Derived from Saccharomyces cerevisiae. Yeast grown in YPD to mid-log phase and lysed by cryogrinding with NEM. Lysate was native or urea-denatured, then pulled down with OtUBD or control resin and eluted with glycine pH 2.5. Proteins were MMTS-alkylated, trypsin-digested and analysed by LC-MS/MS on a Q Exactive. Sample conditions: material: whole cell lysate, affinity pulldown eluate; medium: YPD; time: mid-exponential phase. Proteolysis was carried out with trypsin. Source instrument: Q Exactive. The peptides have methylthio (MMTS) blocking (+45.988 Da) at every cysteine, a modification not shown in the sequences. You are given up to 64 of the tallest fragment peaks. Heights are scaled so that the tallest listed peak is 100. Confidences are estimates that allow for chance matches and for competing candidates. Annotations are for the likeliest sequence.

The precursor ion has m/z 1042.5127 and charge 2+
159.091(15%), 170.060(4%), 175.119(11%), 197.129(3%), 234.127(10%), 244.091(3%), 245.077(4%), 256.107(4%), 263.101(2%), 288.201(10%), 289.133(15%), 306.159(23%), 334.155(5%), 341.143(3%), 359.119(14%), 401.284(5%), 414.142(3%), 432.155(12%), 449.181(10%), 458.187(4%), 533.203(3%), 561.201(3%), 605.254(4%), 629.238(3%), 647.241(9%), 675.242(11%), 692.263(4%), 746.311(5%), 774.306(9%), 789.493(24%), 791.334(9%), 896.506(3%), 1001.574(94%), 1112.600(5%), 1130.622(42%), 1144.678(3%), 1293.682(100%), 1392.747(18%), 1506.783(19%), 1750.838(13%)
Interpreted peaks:
175.119 → y1
288.201 → y2
401.284 → y3
789.493 → y6
1001.574 → y8
1130.622 → y9
1293.682 → y10
1392.747 → y11
1506.783 → y12
1750.838 → y14
334.155 → b2
449.181 → b3
692.263 → b5
791.334 → b6
1112.600 → y9-H2O
675.242 → b5-NH3
774.306 → b6-NH3
306.159 → a2
244.091 → internal-EN
245.077 → internal-DE
263.101 → internal-FD
341.143 → internal-PDQ
359.119 → internal-DEN
458.187 → internal-DENV
159.091 → immonium W
Likeliest peptide: WFDENVYEPDQFLILR
P(correct): 99%
Chemical formula: C99H138N22O28 | Monoisotopic mass: 2083.0051 Da | Precursor mass error: +2.8 ppm | Intensity explained: 84% | Backbone bonds with an ion: 11 of 15 | Taxon: Saccharomyces cerevisiae | Order not shown by the fragments: W1-F2, P9-D10, Q11-L13